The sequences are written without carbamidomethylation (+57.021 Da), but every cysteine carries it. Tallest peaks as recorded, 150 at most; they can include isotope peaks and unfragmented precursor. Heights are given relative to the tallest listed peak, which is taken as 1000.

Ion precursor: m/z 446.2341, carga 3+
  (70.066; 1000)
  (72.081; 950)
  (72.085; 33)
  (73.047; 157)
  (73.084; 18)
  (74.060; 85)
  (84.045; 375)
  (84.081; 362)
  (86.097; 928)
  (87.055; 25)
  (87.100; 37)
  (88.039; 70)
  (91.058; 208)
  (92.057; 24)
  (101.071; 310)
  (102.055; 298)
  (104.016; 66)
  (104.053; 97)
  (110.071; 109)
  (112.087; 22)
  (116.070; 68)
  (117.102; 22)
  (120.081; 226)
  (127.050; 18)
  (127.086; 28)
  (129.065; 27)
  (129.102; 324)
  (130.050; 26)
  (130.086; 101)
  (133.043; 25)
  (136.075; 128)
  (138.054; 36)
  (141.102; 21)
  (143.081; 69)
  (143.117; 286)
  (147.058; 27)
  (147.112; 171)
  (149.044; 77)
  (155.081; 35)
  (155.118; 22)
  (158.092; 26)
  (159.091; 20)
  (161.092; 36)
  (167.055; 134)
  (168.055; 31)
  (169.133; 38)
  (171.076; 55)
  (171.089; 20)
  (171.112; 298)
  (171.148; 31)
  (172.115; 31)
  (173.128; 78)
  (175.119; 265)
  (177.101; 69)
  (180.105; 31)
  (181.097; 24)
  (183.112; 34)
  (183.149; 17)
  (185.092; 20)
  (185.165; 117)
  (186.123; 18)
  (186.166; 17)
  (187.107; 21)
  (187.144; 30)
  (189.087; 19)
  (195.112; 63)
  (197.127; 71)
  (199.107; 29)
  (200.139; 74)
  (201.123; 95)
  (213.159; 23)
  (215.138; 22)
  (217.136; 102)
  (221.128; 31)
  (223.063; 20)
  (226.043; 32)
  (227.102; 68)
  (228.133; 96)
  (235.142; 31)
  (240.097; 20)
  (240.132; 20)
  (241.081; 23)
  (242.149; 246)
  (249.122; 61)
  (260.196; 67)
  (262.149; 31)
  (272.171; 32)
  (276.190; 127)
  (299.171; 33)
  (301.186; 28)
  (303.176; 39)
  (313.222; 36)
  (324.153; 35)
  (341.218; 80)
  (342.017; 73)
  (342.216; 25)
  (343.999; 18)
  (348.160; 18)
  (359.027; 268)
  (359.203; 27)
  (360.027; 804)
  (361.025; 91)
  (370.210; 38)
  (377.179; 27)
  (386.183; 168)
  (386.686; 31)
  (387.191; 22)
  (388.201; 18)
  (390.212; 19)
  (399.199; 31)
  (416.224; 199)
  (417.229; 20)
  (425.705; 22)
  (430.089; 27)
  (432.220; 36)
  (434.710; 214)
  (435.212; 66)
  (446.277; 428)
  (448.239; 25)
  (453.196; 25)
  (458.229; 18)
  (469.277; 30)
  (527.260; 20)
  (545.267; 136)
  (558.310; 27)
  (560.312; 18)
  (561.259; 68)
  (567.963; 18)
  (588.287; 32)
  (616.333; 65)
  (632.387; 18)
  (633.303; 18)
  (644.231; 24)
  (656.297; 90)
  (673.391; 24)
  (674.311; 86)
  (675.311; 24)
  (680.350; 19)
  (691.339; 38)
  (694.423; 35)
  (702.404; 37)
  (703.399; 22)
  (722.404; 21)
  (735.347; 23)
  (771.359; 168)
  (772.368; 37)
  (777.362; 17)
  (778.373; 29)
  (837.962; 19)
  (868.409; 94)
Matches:
- VAAVQPPEEGPSR [0.99]
Modified residues: none | Share of listed intensity explained: 42% | Protein: Eukaryotic translation initiation factor 4B (Eif4b, Q8BGD9) | Position in protein: 512-524 | Organism: Mus musculus | Measured neutral mass: 1335.680 Da
Fragment ions:
immonium P: 70.066
immonium V: 72.081
immonium V M+1: 73.084
immonium E-H2O: 84.045
immonium Q: 101.071
immonium E: 102.055
immonium R-NH3: 112.087
a2: 143.117
y1-NH3: 158.092
b2: 171.112
b2 M+1: 172.115
y1: 175.119
y3^2+: 180.105
b3: 242.149
y2: 262.149
int(AVQ): 299.171
a4: 313.222
int(PPE): 324.153
b4: 341.218
y3: 359.203
int(AAVQ): 370.210
y7-H2O^2+: 377.179
y7^2+: 386.183
y7^2+ M+1: 386.686
y7^2+ M+2: 387.191
y4-NH3: 399.199
y4: 416.224
y4 M+1: 417.229
y8-H2O^2+: 425.705
y8^2+: 434.710
y8^2+ M+1: 435.212
int(PPEE): 453.196
b5: 469.277
y5-H2O: 527.260
y5: 545.267
y6-H2O: 656.297
y6: 674.311
y6 M+1: 675.311
y7: 771.359
y7 M+1: 772.368
y8: 868.409

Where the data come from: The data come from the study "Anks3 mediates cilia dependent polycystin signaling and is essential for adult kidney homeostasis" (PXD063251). The analysed material came from Mus musculus. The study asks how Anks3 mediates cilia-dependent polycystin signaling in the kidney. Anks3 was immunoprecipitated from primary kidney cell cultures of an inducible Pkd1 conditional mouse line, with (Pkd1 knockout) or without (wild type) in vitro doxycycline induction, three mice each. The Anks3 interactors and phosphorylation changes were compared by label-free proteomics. Sample details: strain: Pkd1 flox/flox; Pax8rtTA; TetOCre; material: primary kidney cell culture; extract: anti-Anks3 immunoprecipitate, 75 kDa gel band. Digestion enzyme: trypsin. Instrument: Q Exactive Plus.